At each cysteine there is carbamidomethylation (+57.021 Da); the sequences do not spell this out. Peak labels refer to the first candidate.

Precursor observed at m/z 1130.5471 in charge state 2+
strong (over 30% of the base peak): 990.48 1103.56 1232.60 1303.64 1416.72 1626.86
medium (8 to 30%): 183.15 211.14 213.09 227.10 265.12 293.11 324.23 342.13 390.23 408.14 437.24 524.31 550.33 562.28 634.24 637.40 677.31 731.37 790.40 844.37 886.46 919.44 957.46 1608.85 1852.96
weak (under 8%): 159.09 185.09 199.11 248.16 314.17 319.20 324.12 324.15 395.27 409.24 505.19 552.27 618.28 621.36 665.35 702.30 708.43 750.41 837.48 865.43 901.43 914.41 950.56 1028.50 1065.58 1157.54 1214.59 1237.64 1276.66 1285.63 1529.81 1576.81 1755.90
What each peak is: y2 = 248.16, y3 = 319.20, y4 = 390.23, y6 = 562.28, y7 = 677.31, y8 = 790.40, y9 = 919.44, y10 = 990.48, y11 = 1103.56, y12 = 1232.60, y13 = 1303.64, y14 = 1416.72, y15 = 1529.81, y16 = 1626.86, y17 = 1755.90, y18 = 1852.96, b2 = 293.11, b3 = 408.14, b4 = 505.19, b5 = 634.24, b7 = 844.37, b8 = 957.46, b9 = 1028.50, b10 = 1157.54, y9-H2O = 901.43, y12-H2O = 1214.59, y13-H2O = 1285.63, y16-H2O = 1608.85, a2 = 265.12, int. PE-CO = 199.11, int. PL = 211.14, int. DP = 213.09, int. PE = 227.10, int. EDP-H2O = 324.12, int. PLL = 324.23, int. EDP = 342.13, int. PLLA = 395.27, int. PEPL = 437.24, int. PLLAE = 524.31, int. PEPLL = 550.33, int. PEPLLA = 621.36, int. PLLAEI = 637.40
Matches:
* YEDPEPLLAEIAELDGDAATK [99%]
Modified residues: none
Formula: C99H154N22O38
Monoisotopic mass: 2259.0794 Da
Precursor mass error: +0.1 ppm
Backbone bonds with an ion: 17 of 20
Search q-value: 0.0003
Protein: Oxidoreductase (SRIMR7_22680, A0ABY3Z624)
Stretches of unproven order: Y1-E2, G16-D17, T20-K21

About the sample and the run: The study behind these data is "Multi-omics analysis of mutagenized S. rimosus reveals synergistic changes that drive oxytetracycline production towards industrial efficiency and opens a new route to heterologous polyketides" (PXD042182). The biological material was derived from Streptomyces rimosus subsp. rimosus. The sample: material: cells. Protease used: trypsin. The experiment used Q Exactive HF as its mass spectrometer. Peaks come from MaxQuant's processed lists, in which most multiply charged fragments are given as 1+.